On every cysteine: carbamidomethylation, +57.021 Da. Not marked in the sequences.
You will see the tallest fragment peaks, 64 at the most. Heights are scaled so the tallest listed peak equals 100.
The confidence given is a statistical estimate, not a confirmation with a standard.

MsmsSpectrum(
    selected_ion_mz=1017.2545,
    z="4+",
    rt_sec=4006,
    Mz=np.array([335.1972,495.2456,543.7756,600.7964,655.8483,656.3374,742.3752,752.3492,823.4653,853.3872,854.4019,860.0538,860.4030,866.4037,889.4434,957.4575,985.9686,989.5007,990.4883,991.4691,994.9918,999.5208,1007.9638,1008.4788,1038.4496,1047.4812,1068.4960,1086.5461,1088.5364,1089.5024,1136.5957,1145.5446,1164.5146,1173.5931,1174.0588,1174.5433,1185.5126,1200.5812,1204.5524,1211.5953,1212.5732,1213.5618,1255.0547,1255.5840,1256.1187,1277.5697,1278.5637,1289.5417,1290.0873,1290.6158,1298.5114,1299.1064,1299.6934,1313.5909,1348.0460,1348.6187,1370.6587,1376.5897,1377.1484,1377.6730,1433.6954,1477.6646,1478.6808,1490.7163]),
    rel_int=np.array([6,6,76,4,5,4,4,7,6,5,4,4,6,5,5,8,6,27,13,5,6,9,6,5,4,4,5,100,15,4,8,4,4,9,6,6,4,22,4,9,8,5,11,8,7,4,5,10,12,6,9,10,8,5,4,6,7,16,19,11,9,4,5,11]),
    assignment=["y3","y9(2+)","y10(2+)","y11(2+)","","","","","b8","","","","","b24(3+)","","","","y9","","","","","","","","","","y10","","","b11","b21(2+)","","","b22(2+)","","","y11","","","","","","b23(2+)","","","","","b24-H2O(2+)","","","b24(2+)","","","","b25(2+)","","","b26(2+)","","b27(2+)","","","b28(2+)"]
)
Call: ILKPAEGNPTDQ[Deamidated]AGFSEDRDFGYSVGLNPPEEEAVTSK, probability 35%
Neutral mass: 4064.989 Da

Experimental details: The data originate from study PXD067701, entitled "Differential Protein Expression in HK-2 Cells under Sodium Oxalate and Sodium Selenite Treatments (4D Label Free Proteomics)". Organism(s): Homo sapiens. Experimental condition: strain: HK-2; material: cells. The enzyme used for digestion was trypsin. Measured on Q Exactive (HCD).